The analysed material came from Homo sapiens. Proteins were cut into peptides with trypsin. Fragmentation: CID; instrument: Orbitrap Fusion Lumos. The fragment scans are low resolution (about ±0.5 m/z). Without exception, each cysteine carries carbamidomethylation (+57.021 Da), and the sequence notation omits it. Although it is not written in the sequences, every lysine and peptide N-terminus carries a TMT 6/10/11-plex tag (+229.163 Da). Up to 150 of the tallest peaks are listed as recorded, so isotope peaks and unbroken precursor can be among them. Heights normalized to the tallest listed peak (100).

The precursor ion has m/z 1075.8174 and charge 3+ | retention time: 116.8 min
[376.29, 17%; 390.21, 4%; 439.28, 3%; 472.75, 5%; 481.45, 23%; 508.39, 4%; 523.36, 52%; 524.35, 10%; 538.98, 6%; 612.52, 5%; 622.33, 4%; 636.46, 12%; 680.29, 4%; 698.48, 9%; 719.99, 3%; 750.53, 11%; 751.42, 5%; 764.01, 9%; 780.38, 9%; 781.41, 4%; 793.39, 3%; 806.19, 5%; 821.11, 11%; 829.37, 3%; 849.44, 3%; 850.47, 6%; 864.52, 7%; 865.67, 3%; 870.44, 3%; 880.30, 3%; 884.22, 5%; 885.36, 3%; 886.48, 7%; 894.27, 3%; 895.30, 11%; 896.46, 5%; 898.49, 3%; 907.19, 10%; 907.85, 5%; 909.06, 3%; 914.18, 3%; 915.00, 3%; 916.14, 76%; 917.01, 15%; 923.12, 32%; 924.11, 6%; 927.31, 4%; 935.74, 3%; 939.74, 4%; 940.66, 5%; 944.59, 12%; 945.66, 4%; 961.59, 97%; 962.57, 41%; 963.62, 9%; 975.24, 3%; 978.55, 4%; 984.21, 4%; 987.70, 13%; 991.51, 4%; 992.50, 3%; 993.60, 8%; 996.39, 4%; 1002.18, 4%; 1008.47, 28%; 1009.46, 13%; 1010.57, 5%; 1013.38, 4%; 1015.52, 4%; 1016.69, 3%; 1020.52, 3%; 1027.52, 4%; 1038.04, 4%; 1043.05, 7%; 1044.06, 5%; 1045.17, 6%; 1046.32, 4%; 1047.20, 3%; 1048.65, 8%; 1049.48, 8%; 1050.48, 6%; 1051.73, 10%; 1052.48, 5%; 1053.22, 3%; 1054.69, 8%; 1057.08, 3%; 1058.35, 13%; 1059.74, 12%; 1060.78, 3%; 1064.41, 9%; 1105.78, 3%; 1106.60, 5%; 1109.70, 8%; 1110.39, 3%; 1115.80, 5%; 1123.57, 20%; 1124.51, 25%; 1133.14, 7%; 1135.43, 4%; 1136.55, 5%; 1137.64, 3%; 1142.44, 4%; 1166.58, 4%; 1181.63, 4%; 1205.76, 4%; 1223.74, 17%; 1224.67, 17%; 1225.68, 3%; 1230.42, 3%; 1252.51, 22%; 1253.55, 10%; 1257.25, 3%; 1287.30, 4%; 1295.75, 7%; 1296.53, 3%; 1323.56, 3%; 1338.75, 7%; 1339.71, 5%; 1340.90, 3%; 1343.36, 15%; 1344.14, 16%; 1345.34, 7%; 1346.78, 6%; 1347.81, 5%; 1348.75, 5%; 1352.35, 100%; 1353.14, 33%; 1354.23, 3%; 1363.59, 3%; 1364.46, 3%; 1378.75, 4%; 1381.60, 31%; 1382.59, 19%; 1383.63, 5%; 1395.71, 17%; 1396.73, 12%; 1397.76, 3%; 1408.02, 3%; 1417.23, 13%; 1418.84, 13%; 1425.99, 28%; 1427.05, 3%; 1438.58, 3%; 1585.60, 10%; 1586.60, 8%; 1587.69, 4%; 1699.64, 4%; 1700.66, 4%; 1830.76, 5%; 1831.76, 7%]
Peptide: YDSGQDLDEEGM[Oxidation]NMGDFDPNNIFK (confident)
Mass error: -0.5 ppm
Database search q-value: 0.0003
Organism: Homo sapiens
Neutral mass: 3224.430 Da
Order not shown by the fragments: S3-Q5, D16-D18
Labelled peaks: 1352.35 b22++, 961.59 y6, 916.14 b14++, 523.36 y2, 962.57 y6 isotope, 923.12 y14++, 1381.60 b10, 1008.47 b7, 1425.99 b23++, 481.45 y6++, 1252.51 b9, 1123.57 b8, 1382.59 b10 isotope, 1223.74 y8 or y19++, 376.29 y1, 1395.71 y10, 1343.36 b22-H2O++, 1417.23 y23++, 1009.46 b7 isotope, 987.70 y15++, 1396.73 y10 isotope, 944.59 b15++ or y6-NH3, 636.46 y3, 895.30 b6, 750.53 y4, 821.11 y12++, 524.35 y2 isotope, 1253.55 b9 isotope, 1585.60 b12, 764.01 y11++, 698.48 y10++, 780.38 b5, 1586.60 b12 isotope, 1338.75 y9, 864.52 y5, 1831.76 b14 isotope, 1339.71 y9 isotope, 896.46 b6 isotope, 1830.76 b14, 751.42 y4 isotope, 508.39 b2, 1700.66 b13 isotope, 991.51 b7-NH3, 1699.64 b13, 1378.75 y10-NH3, 781.41 b5 isotope, 793.39 b12++, 1363.59 b10-H2O, 865.67 y5 isotope, 1364.46 b10-H2O isotope, 1438.58 b11, 992.50 b7-NH3 isotope